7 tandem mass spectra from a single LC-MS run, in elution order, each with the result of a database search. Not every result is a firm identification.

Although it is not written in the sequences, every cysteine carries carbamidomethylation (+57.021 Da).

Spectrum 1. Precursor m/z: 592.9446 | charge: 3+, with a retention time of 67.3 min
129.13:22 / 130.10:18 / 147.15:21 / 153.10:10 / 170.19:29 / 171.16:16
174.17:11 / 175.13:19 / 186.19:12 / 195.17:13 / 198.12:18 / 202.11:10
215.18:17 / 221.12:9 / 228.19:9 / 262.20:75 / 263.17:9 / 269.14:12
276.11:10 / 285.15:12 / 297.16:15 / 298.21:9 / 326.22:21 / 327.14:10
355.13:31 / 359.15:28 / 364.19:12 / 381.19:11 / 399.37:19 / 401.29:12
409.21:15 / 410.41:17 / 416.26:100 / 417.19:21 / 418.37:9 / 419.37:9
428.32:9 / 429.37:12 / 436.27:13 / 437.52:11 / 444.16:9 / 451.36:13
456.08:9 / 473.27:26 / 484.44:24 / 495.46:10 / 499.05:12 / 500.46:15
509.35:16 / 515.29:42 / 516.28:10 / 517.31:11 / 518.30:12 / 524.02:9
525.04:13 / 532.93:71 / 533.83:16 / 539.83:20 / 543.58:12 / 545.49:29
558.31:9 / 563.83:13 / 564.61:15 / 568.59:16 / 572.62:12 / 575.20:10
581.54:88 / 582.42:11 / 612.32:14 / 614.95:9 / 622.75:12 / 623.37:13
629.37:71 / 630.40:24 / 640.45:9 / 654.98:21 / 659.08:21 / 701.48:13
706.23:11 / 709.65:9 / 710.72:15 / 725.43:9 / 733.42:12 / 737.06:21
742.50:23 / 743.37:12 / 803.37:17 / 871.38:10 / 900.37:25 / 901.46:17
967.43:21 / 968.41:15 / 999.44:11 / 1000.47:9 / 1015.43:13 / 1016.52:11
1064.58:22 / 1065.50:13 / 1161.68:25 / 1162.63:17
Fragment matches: [(175.13, "y1"), (262.20, "y2"), (359.15, "y3"), (416.26, "y4"), (515.29, "y5"), (629.37, "y6"), (742.50, "y7"), (202.11, "b2"), (518.30, "b9++"), (612.32, "y6-NH3"), (725.43, "y7-NH3"), (297.16, "b3-H2O"), (174.17, "a2"), (401.29, "a4"), (417.19, "y4 M+1"), (516.28, "y5 M+1"), (630.40, "y6 M+1"), (743.37, "y7 M+1")]
Best candidate: NSLNHSNS(ph)TLNVGPSR, uncertain / NSLNHS(ph)NSTLNVGPSR, outside chance / NSLNHSNST(ph)LNVGPSR, outside chance
The fragments leave the site open.

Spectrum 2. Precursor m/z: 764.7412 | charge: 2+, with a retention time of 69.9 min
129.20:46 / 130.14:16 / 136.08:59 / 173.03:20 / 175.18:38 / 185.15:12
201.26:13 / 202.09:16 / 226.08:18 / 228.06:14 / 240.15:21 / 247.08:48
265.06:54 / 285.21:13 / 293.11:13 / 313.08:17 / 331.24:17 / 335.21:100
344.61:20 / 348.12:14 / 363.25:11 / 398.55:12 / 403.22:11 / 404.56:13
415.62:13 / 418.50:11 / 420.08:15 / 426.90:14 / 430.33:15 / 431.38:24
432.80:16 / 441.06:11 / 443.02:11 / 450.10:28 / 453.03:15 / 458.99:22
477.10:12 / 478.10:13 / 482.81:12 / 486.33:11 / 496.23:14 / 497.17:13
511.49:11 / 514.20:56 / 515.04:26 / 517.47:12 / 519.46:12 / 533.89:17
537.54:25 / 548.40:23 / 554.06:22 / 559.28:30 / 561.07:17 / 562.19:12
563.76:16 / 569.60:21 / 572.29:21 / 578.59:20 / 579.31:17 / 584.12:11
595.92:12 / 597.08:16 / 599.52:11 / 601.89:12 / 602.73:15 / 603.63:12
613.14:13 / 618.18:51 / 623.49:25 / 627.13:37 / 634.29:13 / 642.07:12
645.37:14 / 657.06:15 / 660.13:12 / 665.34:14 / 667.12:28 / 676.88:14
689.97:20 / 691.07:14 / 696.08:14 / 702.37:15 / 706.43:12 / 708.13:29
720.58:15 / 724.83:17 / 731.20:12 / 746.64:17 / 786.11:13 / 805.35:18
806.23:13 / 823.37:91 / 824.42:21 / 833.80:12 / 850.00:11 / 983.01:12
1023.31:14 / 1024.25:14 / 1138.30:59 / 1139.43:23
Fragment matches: [(175.18, "y1"), (335.21, "y2"), (450.10, "y3"), (579.31, "y4"), (823.37, "y6"), (293.11, "b2"), (805.35, "y6-H2O"), (1023.31, "y8-H3PO4"), (1138.30, "y9-H3PO4"), (265.06, "a2"), (136.08, "immonium Y"), (824.42, "y6 M+1"), (1139.43, "y9-H3PO4 M+1")]
Best candidate: EYDS(ph)MDEEDCR, secure
Theoretical neutral mass: 1527.4531 Da

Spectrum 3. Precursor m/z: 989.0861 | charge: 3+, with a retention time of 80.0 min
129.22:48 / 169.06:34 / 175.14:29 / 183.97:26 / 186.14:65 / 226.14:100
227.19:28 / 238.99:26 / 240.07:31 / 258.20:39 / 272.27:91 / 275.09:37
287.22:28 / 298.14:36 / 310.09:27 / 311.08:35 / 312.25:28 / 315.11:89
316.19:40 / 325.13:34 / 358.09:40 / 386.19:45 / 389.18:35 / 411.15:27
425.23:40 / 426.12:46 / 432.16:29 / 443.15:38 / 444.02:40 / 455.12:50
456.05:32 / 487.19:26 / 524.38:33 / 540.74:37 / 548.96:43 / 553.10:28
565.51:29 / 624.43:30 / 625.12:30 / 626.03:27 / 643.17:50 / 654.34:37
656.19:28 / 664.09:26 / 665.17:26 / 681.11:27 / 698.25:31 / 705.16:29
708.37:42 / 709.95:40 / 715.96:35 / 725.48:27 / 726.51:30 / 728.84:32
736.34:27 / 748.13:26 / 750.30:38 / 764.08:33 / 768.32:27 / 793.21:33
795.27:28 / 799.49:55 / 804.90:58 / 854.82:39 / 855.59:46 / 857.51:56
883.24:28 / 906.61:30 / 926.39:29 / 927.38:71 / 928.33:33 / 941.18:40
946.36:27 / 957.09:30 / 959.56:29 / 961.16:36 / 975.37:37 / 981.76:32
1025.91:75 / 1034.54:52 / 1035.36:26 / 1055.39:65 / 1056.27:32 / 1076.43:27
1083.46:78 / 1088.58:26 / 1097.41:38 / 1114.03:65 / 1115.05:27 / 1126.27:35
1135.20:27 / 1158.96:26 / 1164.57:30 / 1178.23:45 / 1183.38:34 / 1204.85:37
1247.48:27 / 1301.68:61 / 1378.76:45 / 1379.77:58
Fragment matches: [(275.09, "y3"), (389.18, "y4"), (664.09, "y6"), (793.21, "y7"), (906.61, "y8"), (1301.68, "y11"), (1083.46, "y19++"), (1183.38, "y21++"), (186.14, "b2"), (315.11, "b3"), (443.15, "b4"), (1379.77, "b13"), (1088.58, "y10-H3PO4"), (981.76, "b19-H3PO4++"), (287.22, "a3")]
Best candidate: ANEQASAQPTDEHTSPDIS(ph)IEDCNGAK, favoured / ANEQASAQPTDEHTS(ph)PDISIEDCNGAK, outside chance
The fragments leave the site open.

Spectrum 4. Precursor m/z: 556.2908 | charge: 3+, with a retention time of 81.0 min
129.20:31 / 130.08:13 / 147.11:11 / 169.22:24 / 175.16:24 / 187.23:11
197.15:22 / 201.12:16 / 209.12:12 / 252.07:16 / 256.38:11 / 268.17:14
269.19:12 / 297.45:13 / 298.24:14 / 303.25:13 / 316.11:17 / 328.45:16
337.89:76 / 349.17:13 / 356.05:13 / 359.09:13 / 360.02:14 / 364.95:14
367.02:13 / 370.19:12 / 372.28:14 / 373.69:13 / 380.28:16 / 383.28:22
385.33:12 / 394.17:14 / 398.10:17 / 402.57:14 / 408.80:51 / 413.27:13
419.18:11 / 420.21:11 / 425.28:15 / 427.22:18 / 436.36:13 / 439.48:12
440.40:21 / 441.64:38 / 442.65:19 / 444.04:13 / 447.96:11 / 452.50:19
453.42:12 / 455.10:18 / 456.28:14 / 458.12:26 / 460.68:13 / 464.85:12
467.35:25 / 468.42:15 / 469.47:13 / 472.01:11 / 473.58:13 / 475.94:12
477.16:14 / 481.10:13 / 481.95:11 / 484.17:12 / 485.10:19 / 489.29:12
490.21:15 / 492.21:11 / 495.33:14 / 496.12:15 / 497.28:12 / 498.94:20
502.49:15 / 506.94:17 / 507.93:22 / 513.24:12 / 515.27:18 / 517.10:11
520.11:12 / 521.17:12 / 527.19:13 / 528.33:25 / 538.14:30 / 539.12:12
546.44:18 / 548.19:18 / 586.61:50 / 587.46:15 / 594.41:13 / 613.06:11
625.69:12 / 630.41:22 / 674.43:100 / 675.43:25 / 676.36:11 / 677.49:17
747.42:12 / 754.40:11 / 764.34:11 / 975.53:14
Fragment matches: [(147.11, "y1"), (490.21, "y4"), (674.43, "y6"), (337.89, "y6++"), (975.53, "y9"), (538.14, "y10++"), (586.61, "y11++"), (496.12, "b4"), (129.20, "y1-H2O"), (594.41, "b6-H3PO4"), (675.43, "y6 M+1")]
Best candidate: S(ph)NTIPVTSIPSTNKK, probable / SNT(ph)IPVTSIPSTNKK, outside chance
The fragments leave the site open.
Theoretical neutral mass: 1665.8339 Da

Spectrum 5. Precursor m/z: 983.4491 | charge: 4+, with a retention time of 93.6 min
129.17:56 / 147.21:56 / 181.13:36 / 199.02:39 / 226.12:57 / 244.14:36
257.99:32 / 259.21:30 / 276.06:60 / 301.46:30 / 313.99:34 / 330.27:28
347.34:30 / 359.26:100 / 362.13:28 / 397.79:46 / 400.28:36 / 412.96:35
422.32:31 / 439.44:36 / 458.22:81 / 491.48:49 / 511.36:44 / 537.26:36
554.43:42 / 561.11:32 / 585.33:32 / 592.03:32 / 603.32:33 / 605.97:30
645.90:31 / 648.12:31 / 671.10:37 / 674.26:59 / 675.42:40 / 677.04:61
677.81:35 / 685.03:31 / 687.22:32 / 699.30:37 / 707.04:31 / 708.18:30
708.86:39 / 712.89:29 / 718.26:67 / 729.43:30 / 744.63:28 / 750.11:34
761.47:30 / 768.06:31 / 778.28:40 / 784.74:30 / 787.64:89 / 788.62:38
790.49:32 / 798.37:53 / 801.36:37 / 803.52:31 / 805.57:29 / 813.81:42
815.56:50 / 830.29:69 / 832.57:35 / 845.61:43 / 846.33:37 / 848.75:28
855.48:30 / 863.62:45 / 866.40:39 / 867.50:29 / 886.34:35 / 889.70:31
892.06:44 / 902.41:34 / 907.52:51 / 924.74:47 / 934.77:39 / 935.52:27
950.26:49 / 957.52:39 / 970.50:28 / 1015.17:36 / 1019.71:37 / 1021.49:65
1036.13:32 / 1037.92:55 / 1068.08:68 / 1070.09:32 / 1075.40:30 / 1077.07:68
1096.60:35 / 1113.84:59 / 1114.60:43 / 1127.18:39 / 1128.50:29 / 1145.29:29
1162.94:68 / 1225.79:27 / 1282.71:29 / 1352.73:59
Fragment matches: [(147.21, "y1"), (603.32, "y5"), (674.26, "y6"), (787.64, "y7"), (924.74, "y8"), (1021.49, "y9"), (1352.73, "y12"), (1019.71, "y18++"), (1068.08, "y19++"), (244.14, "b2"), (359.26, "b3"), (458.22, "b4"), (801.36, "b7"), (671.10, "b12++"), (1282.71, "y24-H3PO4++"), (970.50, "y18-H3PO4++ or b27-H3PO4+++"), (788.62, "y7 M+1")]
Best candidate: DKDVPM(ox)VDSHEATEEPPTTSTNT(ph)PSFPHLAQEQAK, uncertain / DKDVPM(ox)VDSHEATEEPPTTS(ph)TNTPSFPHLAQEQAK, outside chance / DKDVPM(ox)VDSHEATEEPPTT(ph)STNTPSFPHLAQEQAK, outside chance / DKDVPM(ox)VDSHEATEEPPTTST(ph)NTPSFPHLAQEQAK, outside chance
The fragments leave the site open.

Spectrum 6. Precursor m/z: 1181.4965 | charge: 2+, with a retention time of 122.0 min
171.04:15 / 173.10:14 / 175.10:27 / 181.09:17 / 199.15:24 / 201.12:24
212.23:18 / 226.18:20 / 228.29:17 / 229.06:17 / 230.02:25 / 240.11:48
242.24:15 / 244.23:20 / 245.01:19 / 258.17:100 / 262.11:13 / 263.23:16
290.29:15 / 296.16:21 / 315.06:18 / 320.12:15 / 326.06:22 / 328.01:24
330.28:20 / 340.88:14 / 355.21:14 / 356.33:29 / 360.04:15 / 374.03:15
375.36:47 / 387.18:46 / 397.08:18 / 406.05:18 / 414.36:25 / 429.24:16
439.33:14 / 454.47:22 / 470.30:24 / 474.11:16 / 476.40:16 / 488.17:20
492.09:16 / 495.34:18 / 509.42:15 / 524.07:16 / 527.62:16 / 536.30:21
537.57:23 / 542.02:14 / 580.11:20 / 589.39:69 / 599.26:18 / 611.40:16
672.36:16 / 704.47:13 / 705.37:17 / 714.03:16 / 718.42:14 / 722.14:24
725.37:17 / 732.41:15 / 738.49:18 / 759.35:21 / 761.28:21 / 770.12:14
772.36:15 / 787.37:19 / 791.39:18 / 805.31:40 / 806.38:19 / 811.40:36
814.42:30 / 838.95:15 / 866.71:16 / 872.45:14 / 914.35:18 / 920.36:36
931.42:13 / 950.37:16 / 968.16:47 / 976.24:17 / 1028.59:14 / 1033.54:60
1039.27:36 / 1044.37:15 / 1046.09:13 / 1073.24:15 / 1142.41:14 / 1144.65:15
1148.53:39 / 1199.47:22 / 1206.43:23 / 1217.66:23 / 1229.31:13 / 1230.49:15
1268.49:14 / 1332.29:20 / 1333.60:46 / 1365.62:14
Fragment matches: [(175.10, "y1"), (375.36, "y3"), (476.40, "y4"), (589.39, "y5"), (704.47, "y6"), (805.31, "y7"), (920.36, "y8"), (1033.54, "y9"), (1148.53, "y10"), (229.06, "b2"), (330.28, "b3"), (787.37, "y7-H2O"), (1217.66, "y11-H3PO4"), (914.35, "b8-H2O"), (201.12, "a2"), (968.16, "y17-H3PO4++ or y16++"), (806.38, "y7 M+1")]
Best candidate: IDTPCESEDS(ph)DLDTDLTSIR, uncertain / IDTPCES(ph)EDSDLDTDLTSIR, outside chance / IDT(ph)PCESEDSDLDTDLTSIR, outside chance
The fragments leave the site open.

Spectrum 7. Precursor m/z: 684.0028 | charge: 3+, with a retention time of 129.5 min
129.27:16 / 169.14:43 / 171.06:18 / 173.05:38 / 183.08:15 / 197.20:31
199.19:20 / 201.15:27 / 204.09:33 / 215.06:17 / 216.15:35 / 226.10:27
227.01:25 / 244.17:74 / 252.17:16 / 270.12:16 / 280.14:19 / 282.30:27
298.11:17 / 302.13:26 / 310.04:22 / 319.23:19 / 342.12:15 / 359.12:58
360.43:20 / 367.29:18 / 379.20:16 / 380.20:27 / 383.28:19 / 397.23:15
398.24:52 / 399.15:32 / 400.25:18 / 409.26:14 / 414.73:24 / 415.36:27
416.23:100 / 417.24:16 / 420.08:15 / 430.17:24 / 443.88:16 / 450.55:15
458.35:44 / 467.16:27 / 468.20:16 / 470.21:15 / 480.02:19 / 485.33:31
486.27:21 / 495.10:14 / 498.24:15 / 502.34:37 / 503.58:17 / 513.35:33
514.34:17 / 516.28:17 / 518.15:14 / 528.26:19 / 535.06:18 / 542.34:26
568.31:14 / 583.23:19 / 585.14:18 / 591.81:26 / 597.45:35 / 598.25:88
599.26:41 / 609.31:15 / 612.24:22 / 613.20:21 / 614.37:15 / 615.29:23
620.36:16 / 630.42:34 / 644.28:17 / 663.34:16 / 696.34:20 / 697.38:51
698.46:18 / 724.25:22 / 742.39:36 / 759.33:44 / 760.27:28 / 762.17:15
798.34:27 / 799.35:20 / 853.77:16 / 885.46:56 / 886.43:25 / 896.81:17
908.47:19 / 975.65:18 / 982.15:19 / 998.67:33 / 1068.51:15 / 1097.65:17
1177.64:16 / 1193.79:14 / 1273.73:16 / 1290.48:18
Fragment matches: [(204.09, "y2"), (415.36, "y4"), (502.34, "y5"), (615.29, "y6"), (598.25, "y11++"), (244.17, "b2"), (359.12, "b3"), (458.35, "b4"), (630.42, "b6"), (759.33, "b7"), (1068.51, "b10"), (535.06, "b10++"), (1193.79, "y12-H3PO4"), (226.10, "b2-H2O"), (342.12, "b3-NH3"), (612.24, "b6-H2O"), (742.39, "b7-NH3"), (216.15, "a2")]
Best candidate: NEDVTAEPVLST(ph)VLSPNGK, uncertain / NEDVTAEPVLS(ph)TVLSPNGK, uncertain
The fragments leave the site open.

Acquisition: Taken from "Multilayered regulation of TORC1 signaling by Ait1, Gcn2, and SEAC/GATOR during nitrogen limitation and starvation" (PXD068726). In terms of species, the sample is from Saccharomyces cerevisiae. Proteins reduced/alkylated (TCEP, iodoacetamide), digested with LysC then trypsin, C18 desalted, phosphopeptides enriched with Ti(IV)-IMAC (flow-through kept for total protein); label-free LC-MS/MS on Orbitrap Fusion Lumos. Enzyme: trypsin. What were the spectra measured on? Orbitrap Fusion Lumos. Fragment masses are of low resolution, good to about 0.5 m/z.